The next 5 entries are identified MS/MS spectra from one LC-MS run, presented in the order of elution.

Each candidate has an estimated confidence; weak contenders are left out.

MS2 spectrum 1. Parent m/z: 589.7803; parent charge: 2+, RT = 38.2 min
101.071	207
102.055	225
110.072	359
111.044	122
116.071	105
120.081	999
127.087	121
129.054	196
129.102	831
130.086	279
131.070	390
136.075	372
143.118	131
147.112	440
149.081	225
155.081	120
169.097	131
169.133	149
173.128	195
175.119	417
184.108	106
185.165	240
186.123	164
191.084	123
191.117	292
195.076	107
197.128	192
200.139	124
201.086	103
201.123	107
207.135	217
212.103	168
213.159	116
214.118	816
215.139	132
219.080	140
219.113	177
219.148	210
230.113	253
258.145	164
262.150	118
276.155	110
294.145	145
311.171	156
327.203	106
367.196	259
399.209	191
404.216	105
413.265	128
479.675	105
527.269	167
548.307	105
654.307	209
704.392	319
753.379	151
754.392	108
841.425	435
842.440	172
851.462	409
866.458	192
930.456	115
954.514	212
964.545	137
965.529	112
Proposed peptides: {"M[Oxidation]AEQWLQEK": 0.90}
Formula: C51H79N13O17S
Precursor error: +1.9 ppm
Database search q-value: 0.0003
Assignments:
| m/z | ion |
|---|---|
| 147.112 | y1+ +K |
| 276.155 | y2+ +E |
| 404.216 | y3+ +Q |
| 219.080 | b2+ +M[Oxidation]A |
| 129.102 | y1-H2O+ |
| 130.086 | y1-NH3+ |
| 258.145 | y2-H2O+ |
| 155.081 | b2-CH4SO+ |
| 191.084 | a2+ |
| 101.071 | imm(Q) |
| 102.055 | imm(E) |
Likely co-fragmented peptide: VNIFGVESGKK (2+, m/z 589.33): b2+ 214.118, b3+ 327.203, y5+ 548.307, y7+ 704.392, y8+ 851.462, y9+ 964.545

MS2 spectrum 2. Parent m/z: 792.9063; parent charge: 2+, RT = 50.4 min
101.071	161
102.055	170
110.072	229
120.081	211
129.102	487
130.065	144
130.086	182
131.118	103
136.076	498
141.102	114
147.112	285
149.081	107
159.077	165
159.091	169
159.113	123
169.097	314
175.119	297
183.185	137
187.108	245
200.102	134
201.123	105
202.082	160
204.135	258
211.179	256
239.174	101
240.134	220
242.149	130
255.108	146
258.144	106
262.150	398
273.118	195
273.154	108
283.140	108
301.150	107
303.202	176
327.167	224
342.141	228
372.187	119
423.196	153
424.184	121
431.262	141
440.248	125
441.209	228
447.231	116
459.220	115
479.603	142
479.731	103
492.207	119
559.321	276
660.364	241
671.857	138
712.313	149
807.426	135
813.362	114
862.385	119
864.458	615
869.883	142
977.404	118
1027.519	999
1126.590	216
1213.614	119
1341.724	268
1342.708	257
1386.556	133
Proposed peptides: {"VSANSVYGFTGAQVGK": 0.99}
Formula: C70H109N19O23
Precursor error: +2.3 ppm
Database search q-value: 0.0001
Assignments:
| m/z | ion |
|---|---|
| 147.112 | y1+ +K |
| 204.135 | y2+ +G |
| 303.202 | y3+ +V |
| 431.262 | y4+ +Q |
| 559.321 | y6+ +GA |
| 660.364 | y7+ +T |
| 807.426 | y8+ +F |
| 864.458 | y9+ +G |
| 1027.519 | y10+ +Y |
| 1126.590 | y11+ +V |
| 1213.614 | y12+ +S |
| 187.108 | b2+ +VS |
| 258.144 | b3+ +A |
| 372.187 | b4+ +N |
| 459.220 | b5+ +S |
| 129.102 | y1-H2O+ |
| 130.086 | y1-NH3+ |
| 169.097 | b2-H2O+ |
| 240.134 | b3-H2O+ |
| 441.209 | b5-H2O+ |
| 159.113 | a2+ |
| 159.077 | int SA |
| 200.102 | int AQ |
| 202.082 | int NS |
| 255.108 | int SAN-H2O |
| 273.118 | int SAN |
| 283.140 | int NSV-H2O |
| 301.150 | int NSV |
| 101.071 | imm(Q) |
| 120.081 | imm(F) |
| 136.076 | imm(Y) |

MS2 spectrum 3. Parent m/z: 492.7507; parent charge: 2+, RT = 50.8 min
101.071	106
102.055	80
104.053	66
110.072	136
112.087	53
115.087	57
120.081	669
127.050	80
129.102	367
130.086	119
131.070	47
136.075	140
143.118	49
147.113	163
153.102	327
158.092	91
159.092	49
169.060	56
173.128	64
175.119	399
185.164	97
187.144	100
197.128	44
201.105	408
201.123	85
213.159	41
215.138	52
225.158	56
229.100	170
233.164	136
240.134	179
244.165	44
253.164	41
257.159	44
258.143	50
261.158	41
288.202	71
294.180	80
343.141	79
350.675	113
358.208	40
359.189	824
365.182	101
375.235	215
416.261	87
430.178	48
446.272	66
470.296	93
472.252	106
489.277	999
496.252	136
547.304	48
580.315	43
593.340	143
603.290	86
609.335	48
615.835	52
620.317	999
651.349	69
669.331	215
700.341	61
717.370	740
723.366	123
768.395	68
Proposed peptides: {"[Gln->pyro-Glu]-QGVPMNSLR": 0.99}
Formula: C41H69N13O13S
Precursor error: +1.0 ppm
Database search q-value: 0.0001
Assignments:
| m/z | ion |
|---|---|
| 175.119 | y1+ +R |
| 288.202 | y2+ +L |
| 375.235 | y3+ +S |
| 489.277 | y4+ +N |
| 620.317 | y5+ +M |
| 717.370 | y6+ +P |
| 359.189 | y6++ |
| 169.060 | b2+ +[Gln->pyro-Glu]-QG |
| 365.182 | b4+ +VP |
| 158.092 | y1-NH3+ |
| 358.208 | y3-NH3+ |
| 472.252 | y4-NH3+ |
| 603.290 | y5-NH3+ |
| 700.341 | y6-NH3+ |
| 350.675 | y6-NH3++ |
| 240.134 | a3+ |
| 173.128 | int SL-CO |
| 197.128 | int VP |
| 201.105 | int PM-CO |
| 201.123 | int SL |
| 229.100 | int PM |
| 343.141 | int PMN |
| 430.178 | int PMNS |
| 101.071 | imm(Q) |
| 104.053 | imm(M) |
| 112.087 | imm(R-NH3) |
Likely co-fragmented peptide: TQRPADVIFATVR (3+, m/z 491.95): y4+ 446.272, y5+ 593.340, b6+ 669.331, b7+ 768.395

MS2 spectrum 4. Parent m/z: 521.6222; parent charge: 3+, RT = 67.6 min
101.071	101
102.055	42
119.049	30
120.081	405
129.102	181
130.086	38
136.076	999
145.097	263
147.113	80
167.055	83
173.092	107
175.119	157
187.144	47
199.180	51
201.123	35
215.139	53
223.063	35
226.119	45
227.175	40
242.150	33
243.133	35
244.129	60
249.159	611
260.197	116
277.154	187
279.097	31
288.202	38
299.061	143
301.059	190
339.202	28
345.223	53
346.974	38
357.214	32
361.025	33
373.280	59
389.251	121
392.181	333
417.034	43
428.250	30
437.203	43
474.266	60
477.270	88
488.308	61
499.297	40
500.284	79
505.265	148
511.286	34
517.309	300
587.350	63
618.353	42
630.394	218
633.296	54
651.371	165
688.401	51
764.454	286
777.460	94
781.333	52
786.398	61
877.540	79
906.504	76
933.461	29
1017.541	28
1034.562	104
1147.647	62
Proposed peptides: {"TADKLQEFLQTLR": 0.99}
Formula: C69H115N19O22
Precursor error: -1.0 ppm
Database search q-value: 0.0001
Assignments:
| m/z | ion |
|---|---|
| 175.119 | y1+ +R |
| 288.202 | y2+ +L |
| 389.251 | y3+ +T |
| 517.309 | y4+ +Q |
| 630.394 | y5+ +L |
| 777.460 | y6+ +F |
| 906.504 | y7+ +E |
| 1034.562 | y8+ +Q |
| 1147.647 | y9+ +L |
| 173.092 | b2+ +TA |
| 786.398 | b7+ |
| 933.461 | b8+ +F |
| 499.297 | y4-H2O+ |
| 500.284 | y4-NH3+ |
| 1017.541 | y8-NH3+ |
| 511.286 | b5-H2O+ |
| 145.097 | a2+ |
| 357.214 | int DKL |
| 428.250 | int ADKL |
| 101.071 | imm(Q) |
| 102.055 | imm(E) |
| 120.081 | imm(F) |
Likely co-fragmented peptide: YLIYDIIK (2+, m/z 520.80): y1+ 147.113, y2+ 260.197, b2+ 277.154, y3+ 373.280, y4+ 488.308, y5+ 651.371, y6+ 764.454, y7+ 877.540

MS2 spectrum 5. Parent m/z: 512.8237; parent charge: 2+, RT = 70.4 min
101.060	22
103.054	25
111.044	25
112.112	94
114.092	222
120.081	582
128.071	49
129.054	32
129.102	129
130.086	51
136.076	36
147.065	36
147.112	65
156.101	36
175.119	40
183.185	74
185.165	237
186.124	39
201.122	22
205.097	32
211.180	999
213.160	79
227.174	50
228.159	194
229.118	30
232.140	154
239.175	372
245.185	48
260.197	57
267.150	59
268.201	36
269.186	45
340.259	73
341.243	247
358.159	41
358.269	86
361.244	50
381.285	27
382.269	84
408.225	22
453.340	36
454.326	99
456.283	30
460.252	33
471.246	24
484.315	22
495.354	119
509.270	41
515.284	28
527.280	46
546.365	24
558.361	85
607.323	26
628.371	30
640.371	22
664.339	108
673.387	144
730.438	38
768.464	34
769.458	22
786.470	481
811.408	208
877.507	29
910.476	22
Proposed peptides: {"IKIEPSPLK": 0.90}
Formula: C48H85N11O13
Precursor error: +0.0 ppm
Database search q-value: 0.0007
Assignments:
| m/z | ion |
|---|---|
| 147.112 | y1+ +K |
| 260.197 | y2+ +L |
| 456.283 | y8++ |
| 484.315 | b4+ |
| 129.102 | y1-H2O+ |
| 130.086 | y1-NH3+ |

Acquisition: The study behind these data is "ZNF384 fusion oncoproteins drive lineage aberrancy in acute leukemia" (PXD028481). The sample comes from Homo sapiens. The proteins had been digested by trypsin. Spectra were recorded on Q Exactive using HCD fragmentation.